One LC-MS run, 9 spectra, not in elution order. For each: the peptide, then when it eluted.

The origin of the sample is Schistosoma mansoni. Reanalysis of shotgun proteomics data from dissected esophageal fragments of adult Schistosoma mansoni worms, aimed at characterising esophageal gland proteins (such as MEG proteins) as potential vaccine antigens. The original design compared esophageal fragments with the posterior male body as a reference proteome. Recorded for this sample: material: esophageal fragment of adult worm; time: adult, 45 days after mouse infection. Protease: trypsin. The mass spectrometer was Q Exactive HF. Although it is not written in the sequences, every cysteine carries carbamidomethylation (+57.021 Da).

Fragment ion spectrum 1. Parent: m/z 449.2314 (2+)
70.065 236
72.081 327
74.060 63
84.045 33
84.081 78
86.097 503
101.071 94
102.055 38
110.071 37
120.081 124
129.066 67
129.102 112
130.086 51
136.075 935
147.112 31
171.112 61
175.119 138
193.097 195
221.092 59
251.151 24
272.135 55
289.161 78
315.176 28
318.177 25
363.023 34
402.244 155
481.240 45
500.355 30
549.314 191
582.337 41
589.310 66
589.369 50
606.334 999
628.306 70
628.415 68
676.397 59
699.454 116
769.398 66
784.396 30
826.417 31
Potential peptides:
1) AGYGFINR (99%)
Ions assigned: {"L/I immonium": 86.097, "a2": 101.071, "F immonium": 120.081, "b2": 129.066, "Y immonium": 136.075, "y1": 175.119, "internal-GY-CO": 193.097, "internal-GY": 221.092, "y2-NH3": 272.135, "y2": 289.161, "y3": 402.244, "internal-YGFI": 481.240, "y4": 549.314, "y5-NH3": 589.310, "y5": 606.334, "y6": 769.398, "y7": 826.417}
tR = 39.8 min

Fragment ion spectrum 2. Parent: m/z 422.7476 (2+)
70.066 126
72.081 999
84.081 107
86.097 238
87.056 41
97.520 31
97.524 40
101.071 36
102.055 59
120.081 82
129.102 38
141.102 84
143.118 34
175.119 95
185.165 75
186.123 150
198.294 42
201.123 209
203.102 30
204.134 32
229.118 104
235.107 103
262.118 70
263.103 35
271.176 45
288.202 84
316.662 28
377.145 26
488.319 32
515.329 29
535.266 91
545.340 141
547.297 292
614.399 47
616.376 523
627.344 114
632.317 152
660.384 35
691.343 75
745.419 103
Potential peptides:
1) VEAGSIIR (99%)
Ions assigned: {"V immonium": 72.081, "L/I immonium": 86.097, "E immonium": 102.055, "y1": 175.119, "a2": 201.123, "b2": 229.118, "y2-NH3": 271.176, "y2": 288.202, "y4": 488.319, "y5": 545.340, "y6": 616.376, "y7": 745.419}
tR = 31.7 min

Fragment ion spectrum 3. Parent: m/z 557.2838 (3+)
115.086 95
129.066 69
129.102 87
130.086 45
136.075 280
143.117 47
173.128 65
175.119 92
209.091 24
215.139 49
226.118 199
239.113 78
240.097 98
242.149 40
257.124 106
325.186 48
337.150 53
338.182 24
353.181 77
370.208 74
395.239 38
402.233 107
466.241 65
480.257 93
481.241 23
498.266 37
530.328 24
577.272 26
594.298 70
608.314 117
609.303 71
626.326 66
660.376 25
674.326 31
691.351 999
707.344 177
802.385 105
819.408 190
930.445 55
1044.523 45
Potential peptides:
1) QQIQQPQQPQQYR (99%)
Ions assigned: {"Y immonium": 136.075, "y1": 175.119, "internal-QP": 226.118, "b2-H2O": 239.113, "b2-NH3": 240.097, "internal-QI": 242.149, "b2": 257.124, "y2": 338.182, "b3-NH3": 353.181, "b3": 370.208, "y3": 466.241, "b4-H2O": 480.257, "b4-NH3": 481.241, "b4": 498.266, "y4-NH3": 577.272, "y4": 594.298, "b5-H2O": 608.314, "b5-NH3": 609.303, "b5": 626.326, "y5-NH3": 674.326, "y5": 691.351, "internal-PQQPQQ": 707.344, "y6-NH3": 802.385, "y6": 819.408, "y7-NH3": 930.445, "y8": 1044.523}
tR = 29.3 min

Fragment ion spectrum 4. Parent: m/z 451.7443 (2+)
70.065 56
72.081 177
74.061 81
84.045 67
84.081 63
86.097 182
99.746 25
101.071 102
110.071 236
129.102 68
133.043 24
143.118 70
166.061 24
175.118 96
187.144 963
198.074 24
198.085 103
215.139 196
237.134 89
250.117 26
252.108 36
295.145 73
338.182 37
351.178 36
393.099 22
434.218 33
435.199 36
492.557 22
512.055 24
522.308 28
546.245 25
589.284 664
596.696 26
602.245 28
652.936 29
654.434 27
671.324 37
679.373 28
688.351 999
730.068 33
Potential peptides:
1) TIVHNYR (95%)
Ions assigned: {"V immonium": 72.081, "a1": 74.061, "L/I immonium": 86.097, "H immonium": 110.071, "y1": 175.118, "a2": 187.144, "b2": 215.139, "internal-VH": 237.134, "internal-HN": 252.108, "y4^2+": 295.145, "y2": 338.182, "internal-VHN": 351.178, "y3-NH3": 435.199, "y4": 589.284, "y5-NH3": 671.324, "y5": 688.351}
tR = 20.6 min

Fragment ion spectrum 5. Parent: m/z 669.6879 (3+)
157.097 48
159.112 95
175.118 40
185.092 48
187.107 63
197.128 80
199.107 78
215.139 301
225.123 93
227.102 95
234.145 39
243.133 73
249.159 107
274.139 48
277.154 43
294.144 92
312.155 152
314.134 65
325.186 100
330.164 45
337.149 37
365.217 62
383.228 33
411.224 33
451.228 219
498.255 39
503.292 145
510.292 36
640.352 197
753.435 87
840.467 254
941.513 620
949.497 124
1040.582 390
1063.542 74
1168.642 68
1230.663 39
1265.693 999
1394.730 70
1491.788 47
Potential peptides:
1) ELSVSPEPQVTSLHSLQR (99%)
Ions assigned: {"internal-SP-CO": 157.097, "internal-SV-CO": 159.112, "y1": 175.118, "internal-SP": 185.092, "internal-SV": 187.107, "internal-PE-CO": 199.107, "a2": 215.139, "b2-H2O": 225.123, "internal-PE": 227.102, "b2": 243.133, "internal-SVS": 274.139, "b3-H2O": 312.155, "internal-SPE": 314.134, "internal-PQV": 325.186, "b3": 330.164, "b4-H2O": 411.224, "b5-H2O": 498.255, "y4": 503.292, "y5": 640.352, "y6": 753.435, "y7": 840.467, "y8": 941.513, "y9": 1040.582, "y10": 1168.642, "y11": 1265.693, "y12": 1394.730, "y13": 1491.788}
tR = 47.6 min

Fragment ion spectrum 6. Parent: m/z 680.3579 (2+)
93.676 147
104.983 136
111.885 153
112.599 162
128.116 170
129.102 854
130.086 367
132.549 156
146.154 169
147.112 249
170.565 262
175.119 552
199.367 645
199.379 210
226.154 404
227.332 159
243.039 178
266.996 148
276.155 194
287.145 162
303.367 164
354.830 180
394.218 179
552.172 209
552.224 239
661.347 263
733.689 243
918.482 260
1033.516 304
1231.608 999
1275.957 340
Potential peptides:
1) KPTDSVAGLNTEK (99%)
Ions assigned: {"y1-H2O": 129.102, "y1-NH3": 130.086, "y1": 147.112, "b2": 226.154, "y2": 276.155, "y6": 661.347, "y9": 918.482, "y10": 1033.516, "y12": 1231.608}
tR = 26.4 min

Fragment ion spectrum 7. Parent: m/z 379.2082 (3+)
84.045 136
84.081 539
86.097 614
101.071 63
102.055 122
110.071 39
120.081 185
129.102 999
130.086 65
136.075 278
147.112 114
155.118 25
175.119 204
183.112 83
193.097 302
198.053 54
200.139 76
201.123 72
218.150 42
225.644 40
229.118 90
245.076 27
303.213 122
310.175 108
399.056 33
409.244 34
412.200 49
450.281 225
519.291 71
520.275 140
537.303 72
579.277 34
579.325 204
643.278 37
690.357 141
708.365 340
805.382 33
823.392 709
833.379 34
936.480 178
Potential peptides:
1) AKLDEEFKR (99%)
Ions assigned: {"E-H2O immonium": 84.045, "K-NH3 immonium": 84.081, "L/I immonium": 86.097, "E immonium": 102.055, "F immonium": 120.081, "y1": 175.119, "b2-NH3": 183.112, "b2": 200.139, "internal-LD-CO": 201.123, "y3^2+": 225.644, "internal-LD": 229.118, "internal-DE": 245.076, "y2": 303.213, "y6^2+": 412.200, "y3": 450.281, "y4": 579.325, "y5-H2O": 690.357, "y5": 708.365, "y6-H2O": 805.382, "y6": 823.392, "y7": 936.480}
tR = 25.6 min

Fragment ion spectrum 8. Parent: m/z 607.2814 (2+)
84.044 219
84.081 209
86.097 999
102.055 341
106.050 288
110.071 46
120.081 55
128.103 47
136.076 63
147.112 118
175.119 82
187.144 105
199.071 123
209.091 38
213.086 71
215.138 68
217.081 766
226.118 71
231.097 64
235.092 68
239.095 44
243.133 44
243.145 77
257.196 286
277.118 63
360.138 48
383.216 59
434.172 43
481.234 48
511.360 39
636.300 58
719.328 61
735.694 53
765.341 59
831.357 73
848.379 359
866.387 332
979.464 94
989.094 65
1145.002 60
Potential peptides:
1) NKYTEETIES (99%)
Ions assigned: {"E-H2O immonium": 84.044, "K-NH3 immonium": 84.081, "L/I immonium": 86.097, "E immonium": 102.055, "y1": 106.050, "Y immonium": 136.076, "internal-TI-CO": 187.144, "internal-TE-H2O": 213.086, "internal-TI": 215.138, "y2-H2O": 217.081, "b2-NH3": 226.118, "internal-TE": 231.097, "y2": 235.092, "internal-IE": 243.133, "b2": 243.145, "internal-TEE": 360.138, "b8-H2O^2+": 481.234, "b5": 636.300, "b6": 765.341, "b7-H2O": 848.379, "b7": 866.387, "b8": 979.464}
tR = 29.9 min

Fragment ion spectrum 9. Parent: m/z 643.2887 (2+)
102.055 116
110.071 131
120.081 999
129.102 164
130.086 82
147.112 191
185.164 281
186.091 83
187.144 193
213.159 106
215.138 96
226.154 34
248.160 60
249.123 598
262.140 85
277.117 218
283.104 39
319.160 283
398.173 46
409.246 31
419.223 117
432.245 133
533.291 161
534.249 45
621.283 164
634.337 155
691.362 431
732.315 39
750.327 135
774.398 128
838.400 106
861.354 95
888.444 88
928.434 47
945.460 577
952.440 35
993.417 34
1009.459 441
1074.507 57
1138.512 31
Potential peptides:
1) FEGNM(+15.99)GTTLGDK (99%)
Ions assigned: {"E immonium": 102.055, "F immonium": 120.081, "y1-H2O": 129.102, "y1-NH3": 130.086, "y1": 147.112, "internal-TL-CO": 187.144, "internal-TL": 215.138, "a2": 249.123, "y2": 262.140, "b2": 277.117, "y3": 319.160, "y4": 432.245, "y5": 533.291, "y6": 634.337, "y7": 691.362, "y8-CH4SO": 774.398, "y8": 838.400, "y9-CH4SO": 888.444, "y10-CH4SO": 945.460, "y9": 952.440, "y10": 1009.459, "y11-CH4SO": 1074.507, "y11": 1138.512}
Probable second peptide in the scan: VITIVHSNPKDEENDQESDGNTK (4+, m/z 643.05): b2 213.159, y2 248.160, y4 419.223, y5 534.249, y6 621.283, y7 750.327
tR = 28.7 min